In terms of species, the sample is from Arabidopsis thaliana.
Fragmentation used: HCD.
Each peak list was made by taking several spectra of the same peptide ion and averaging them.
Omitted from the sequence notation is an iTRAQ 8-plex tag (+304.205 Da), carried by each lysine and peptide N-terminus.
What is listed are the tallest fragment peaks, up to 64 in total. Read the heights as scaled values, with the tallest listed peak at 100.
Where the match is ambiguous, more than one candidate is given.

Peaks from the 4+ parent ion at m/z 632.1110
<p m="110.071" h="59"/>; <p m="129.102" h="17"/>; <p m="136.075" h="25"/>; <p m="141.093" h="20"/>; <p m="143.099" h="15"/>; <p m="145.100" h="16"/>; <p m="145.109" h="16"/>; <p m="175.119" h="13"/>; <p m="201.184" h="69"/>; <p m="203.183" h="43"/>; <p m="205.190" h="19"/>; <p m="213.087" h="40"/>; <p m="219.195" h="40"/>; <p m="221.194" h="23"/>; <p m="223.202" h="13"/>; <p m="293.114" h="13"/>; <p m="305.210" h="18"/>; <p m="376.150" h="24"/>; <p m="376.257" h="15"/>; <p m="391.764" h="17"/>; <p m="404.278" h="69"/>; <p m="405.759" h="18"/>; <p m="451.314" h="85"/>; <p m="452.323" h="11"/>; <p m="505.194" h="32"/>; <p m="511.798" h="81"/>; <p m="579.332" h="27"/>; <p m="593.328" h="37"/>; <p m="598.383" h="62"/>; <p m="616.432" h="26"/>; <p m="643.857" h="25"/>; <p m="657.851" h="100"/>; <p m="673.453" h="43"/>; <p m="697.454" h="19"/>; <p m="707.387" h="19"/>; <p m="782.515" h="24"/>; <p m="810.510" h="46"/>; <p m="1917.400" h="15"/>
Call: VLVGHPDYEVTGGSIVFK, probability 98%
Modifications: only the fixed ones
Formula: C103[13C]14H185N27[15N]2O32
Explained intensity: 68%
Backbone bonds with an ion: 11 of 17
Protein match: ABC transporter I family member 6, chloroplastic (ABCI6, Q9CAF5)
Location: 138-155
Order taken from the database: L2-V3, P6-D7, T11-I15
Peaks accounted for:
<p m="110.071" h="59"/> (imm H); <p m="129.102" h="17"/> (unassigned); <p m="136.075" h="25"/> (imm Y); <p m="141.093" h="20"/> (unassigned); <p m="143.099" h="15"/> (unassigned); <p m="145.100" h="16"/> (unassigned); <p m="145.109" h="16"/> (unassigned); <p m="175.119" h="13"/> (unassigned); <p m="201.184" h="69"/> (unassigned); <p m="203.183" h="43"/> (unassigned); <p m="205.190" h="19"/> (unassigned); <p m="213.087" h="40"/> (PD internal); <p m="219.195" h="40"/> (unassigned); <p m="221.194" h="23"/> (unassigned); <p m="223.202" h="13"/> (unassigned); <p m="293.114" h="13"/> (YE internal); <p m="305.210" h="18"/> (tag ion); <p m="376.150" h="24"/> (PDY internal); <p m="376.257" h="15"/> (unassigned); <p m="391.764" h="17"/> (unassigned); <p m="404.278" h="69"/> (b1); <p m="405.759" h="18"/> (b5^2); <p m="451.314" h="85"/> (y1); <p m="452.323" h="11"/> (y1 13C); <p m="505.194" h="32"/> (PDYE internal); <p m="511.798" h="81"/> (b7^2); <p m="579.332" h="27"/> (unassigned); <p m="593.328" h="37"/> (b8^2); <p m="598.383" h="62"/> (y2); <p m="616.432" h="26"/> (b3); <p m="643.857" h="25"/> (unassigned); <p m="657.851" h="100"/> (b9^2); <p m="673.453" h="43"/> (b4); <p m="697.454" h="19"/> (y3); <p m="707.387" h="19"/> (b10^2); <p m="782.515" h="24"/> (a5); <p m="810.510" h="46"/> (b5); <p m="1917.400" h="15"/> (unassigned)